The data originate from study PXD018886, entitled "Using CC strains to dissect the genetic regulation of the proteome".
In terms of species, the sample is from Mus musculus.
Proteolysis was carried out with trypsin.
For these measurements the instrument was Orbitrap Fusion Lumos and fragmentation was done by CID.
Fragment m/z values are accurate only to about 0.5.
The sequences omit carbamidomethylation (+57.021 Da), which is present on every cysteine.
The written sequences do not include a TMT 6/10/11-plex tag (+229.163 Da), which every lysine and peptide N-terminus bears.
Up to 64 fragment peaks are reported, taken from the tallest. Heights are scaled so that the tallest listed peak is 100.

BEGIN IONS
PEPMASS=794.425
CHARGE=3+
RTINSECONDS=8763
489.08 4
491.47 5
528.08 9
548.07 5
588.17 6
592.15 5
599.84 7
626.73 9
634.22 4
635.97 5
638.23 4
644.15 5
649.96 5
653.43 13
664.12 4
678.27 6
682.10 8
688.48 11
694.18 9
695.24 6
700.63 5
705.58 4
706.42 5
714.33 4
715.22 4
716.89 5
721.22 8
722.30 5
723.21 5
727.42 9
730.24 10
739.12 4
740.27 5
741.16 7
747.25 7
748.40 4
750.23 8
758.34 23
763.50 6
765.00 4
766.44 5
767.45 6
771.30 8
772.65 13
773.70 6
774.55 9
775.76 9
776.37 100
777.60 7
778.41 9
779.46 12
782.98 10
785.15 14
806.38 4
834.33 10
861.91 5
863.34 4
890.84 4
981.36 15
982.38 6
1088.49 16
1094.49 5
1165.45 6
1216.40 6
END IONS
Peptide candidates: {"GLTYGIFIAQGEQWYHLR": "99%"}
Theoretical neutral mass: 2380.2531 Da; Protein: Sterol 26-hydroxylase, mitochondrial (Cyp27a1, Q9DBG1); Taxon: Mus musculus
Ions assigned: 588.17 y_4; 644.15 y_10++; 664.12 b_4; 721.22 b_5; 774.55 y_12++; 834.33 b_6; 981.36 b_7; 982.38 b_7 isotope; 1088.49 y_8; 1094.49 b_8; 1165.45 b_9; 1216.40 y_9